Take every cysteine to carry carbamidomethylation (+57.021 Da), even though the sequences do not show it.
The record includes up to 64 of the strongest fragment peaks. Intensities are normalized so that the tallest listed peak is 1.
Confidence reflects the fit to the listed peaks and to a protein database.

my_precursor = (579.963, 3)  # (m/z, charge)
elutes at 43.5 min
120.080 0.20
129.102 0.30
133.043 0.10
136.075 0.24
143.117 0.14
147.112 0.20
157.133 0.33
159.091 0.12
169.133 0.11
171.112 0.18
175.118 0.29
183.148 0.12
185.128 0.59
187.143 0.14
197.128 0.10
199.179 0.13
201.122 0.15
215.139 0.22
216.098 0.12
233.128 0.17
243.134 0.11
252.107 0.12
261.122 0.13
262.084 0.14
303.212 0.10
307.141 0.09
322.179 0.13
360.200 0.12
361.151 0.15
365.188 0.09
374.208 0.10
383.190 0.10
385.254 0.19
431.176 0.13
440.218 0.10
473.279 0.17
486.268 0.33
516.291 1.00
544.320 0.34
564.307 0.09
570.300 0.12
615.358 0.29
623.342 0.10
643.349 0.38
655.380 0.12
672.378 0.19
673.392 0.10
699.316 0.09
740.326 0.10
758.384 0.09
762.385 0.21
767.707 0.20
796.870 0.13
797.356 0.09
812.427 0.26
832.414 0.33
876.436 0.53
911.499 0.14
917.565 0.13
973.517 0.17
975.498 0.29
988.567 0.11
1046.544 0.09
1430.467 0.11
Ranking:
#1 VAPYLFSQCQAINAR (prob. 0.99)
Modified residues: only the fixed ones | Calculated mass: 1736.8668 Da | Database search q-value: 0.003 | Source protein: Aminopeptidase ltah-1.1 (ltah-1.1, G5EFT4) | Neutral mass: 1736.867 Da | Stretches of unproven order: V1-A2, P3-L5, F6-Q8, Q10-A11, N13-A14
Fragment annotation:
120.08: immonium F
133.04: immonium C(cam)
136.08: immonium Y
143.12: a(2)
171.11: b(2)
175.12: y(1)
360.20: y(3)
473.28: y(4)
544.32: b(5)
672.38: y(6)
832.41: y(7)

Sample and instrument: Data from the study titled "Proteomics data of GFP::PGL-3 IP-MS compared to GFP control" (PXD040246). Species: Caenorhabditis elegans. Recorded for this sample: material: embryos; treatment: heat stress (26 °C); extract: GFP-Trap immunoprecipitation. Enzyme used for proteolysis: trypsin. Data were collected with HCD fragmentation on Orbitrap Exploris 480.